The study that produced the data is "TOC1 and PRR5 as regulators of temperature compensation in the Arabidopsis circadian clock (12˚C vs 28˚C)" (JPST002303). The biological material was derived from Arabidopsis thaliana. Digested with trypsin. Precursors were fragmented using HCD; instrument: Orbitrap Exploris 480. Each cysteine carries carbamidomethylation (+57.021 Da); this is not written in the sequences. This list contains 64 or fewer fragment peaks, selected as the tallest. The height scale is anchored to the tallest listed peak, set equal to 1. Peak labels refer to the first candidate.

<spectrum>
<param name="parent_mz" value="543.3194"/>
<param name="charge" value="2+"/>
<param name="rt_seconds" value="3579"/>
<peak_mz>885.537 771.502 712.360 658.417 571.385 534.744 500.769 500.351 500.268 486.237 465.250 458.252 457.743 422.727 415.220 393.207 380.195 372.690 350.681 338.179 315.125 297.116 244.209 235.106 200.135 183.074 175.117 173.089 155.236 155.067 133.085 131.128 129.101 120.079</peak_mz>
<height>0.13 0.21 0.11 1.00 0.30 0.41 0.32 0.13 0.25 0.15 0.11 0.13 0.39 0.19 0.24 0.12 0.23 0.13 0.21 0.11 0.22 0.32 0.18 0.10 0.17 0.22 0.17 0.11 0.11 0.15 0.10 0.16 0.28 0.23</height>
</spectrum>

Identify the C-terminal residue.
Arginine [R].

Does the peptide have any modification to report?
Negative.

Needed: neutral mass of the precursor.
A neutral mass of 1084.624 Da follows from (m/z − 1.00728) × 2.

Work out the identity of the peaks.
175.117 → y1
500.351 → y4
571.385 → y5
658.417 → y6
771.502 → y7
885.537 → y8
315.125 → b3
183.074 → b2-H2O
297.116 → b3-H2O
173.089 → a2

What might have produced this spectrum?
EANISALVLR
Certainty: confident

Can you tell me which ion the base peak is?
m/z 658.417 is y6: the last 6 residues (SALVLR), charge 1+.

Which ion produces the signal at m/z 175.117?
The ion y1 accounts for m/z 175.117: the last residue (R), charge 1+.

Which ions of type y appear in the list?
y1, y4, y5, y6, y7 and y8.